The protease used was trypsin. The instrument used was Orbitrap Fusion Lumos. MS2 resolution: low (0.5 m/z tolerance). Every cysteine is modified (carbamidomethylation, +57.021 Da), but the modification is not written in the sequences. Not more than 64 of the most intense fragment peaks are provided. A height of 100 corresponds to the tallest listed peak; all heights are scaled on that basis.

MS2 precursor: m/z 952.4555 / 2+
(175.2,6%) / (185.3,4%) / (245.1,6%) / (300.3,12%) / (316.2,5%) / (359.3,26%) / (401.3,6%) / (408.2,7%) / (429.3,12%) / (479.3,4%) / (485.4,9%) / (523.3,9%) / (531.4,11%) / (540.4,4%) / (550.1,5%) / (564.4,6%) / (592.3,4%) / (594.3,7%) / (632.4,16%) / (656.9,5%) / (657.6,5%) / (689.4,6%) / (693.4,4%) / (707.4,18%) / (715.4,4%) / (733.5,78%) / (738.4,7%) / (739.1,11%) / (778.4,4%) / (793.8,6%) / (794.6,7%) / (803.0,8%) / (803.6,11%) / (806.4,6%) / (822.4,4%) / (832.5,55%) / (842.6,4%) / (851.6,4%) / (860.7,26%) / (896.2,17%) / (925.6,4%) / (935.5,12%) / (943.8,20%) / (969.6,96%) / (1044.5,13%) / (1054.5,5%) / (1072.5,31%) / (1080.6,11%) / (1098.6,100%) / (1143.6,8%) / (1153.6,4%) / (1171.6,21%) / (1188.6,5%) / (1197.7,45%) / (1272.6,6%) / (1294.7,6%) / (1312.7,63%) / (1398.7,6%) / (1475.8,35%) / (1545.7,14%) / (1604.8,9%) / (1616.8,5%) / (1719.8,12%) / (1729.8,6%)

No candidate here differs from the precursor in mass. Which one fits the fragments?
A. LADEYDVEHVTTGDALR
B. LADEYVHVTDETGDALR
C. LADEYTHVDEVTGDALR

A, sequence LADEYDVEHVTTGDALR. Ion matches (b and y): 34 for A, 23 for B and 24 for C.

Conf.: 0.99
Peaks accounted for:
- 1098.6: y10
- 969.6: y9
- 733.5: y7
- 1312.7: y12
- 832.5: y8
- 1197.7: y11
- 1475.8: y13
- 1072.5: b9
- 359.3: y3
- 860.7: y15(2+)
- 1171.6: b10
- 943.8: precursor-H2O(2+)
- 707.4: b6
- 896.2: y16(2+)
- 632.4: y6
- 1545.7: b14
- 1044.5: a9
- 935.5: b8
- 1719.8: y15
- 429.3: b4
- 300.3: b3
- 1080.6: y10-H2O
- 531.4: y5
- 485.4: y9(2+)
- 1604.8: y14
- 803.0: y14(2+)
- 1143.6: a10
- 738.4: y13(2+)
- 689.4: b6-H2O
- 175.2: y1
- 1294.7: y12-H2O
- 806.4: b7
- 1272.6: b11
- 564.4: a5
- 401.3: a4
- 1729.8: b16
- 550.1: y10(2+)
- 1054.5: b9-H2O
- 1616.8: b15
- 656.9: y12(2+)
- 185.3: b2
- 851.6: y15-H2O(2+)
- 715.4: y7-H2O
- 592.3: b5
- 1153.6: b10-H2O
- 778.4: a7